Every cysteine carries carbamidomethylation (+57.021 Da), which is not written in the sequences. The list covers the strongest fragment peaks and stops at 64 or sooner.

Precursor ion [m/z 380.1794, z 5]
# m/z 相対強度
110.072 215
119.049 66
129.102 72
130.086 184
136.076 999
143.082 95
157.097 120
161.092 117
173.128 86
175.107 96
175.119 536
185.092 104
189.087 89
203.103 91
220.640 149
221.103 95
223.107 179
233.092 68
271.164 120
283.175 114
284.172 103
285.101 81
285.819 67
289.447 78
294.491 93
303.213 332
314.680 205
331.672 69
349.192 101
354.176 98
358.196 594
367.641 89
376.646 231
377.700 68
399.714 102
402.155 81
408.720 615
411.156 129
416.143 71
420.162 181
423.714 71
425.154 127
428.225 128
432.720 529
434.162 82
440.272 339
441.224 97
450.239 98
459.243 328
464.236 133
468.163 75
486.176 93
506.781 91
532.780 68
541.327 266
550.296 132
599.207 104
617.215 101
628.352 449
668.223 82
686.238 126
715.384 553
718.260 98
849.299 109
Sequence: MM[Oxidation]HGGSYSLTTSSTHKR [toss-up, 55%] / M[Oxidation]MHGGSYSLTTSSTHKR [toss-up, 40%]
Protein's organism: Homo sapiens | Measured neutral mass: 1895.861 Da
Fragment matches (top candidate): 175.119 = y1 +R, 303.213 = y2 +K, 440.272 = y3 +H, 220.640 = y3++, 271.164 = y4++ +T, 628.352 = y5 +S, 314.680 = y5++, 715.384 = y6 +S, 358.196 = y6++, 408.720 = y7++ +T, 459.243 = y8++ +T, 416.143 = b3 +MM[Oxidation]H, 617.215 = b6 +GGS, 434.162 = b8++ +YS, 349.192 = y6-H2O++, 399.714 = y7-H2O++, 450.239 = y8-H2O++, 506.781 = y9-H2O++, 550.296 = y10-H2O++, 599.207 = b6-H2O, 849.299 = b8-H2O, 425.154 = b8-H2O++, 161.092 = internal TS-CO, 175.107 = internal TT-CO, 185.092 = internal TT-H2O, 189.087 = internal TS, 203.103 = internal TT, 285.101 = internal M[Oxidation]H, 110.072 = immonium H, 136.076 = immonium Y

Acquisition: The specimen is from Homo sapiens. The enzyme used for digestion was trypsin. Fragmentation used: HCD.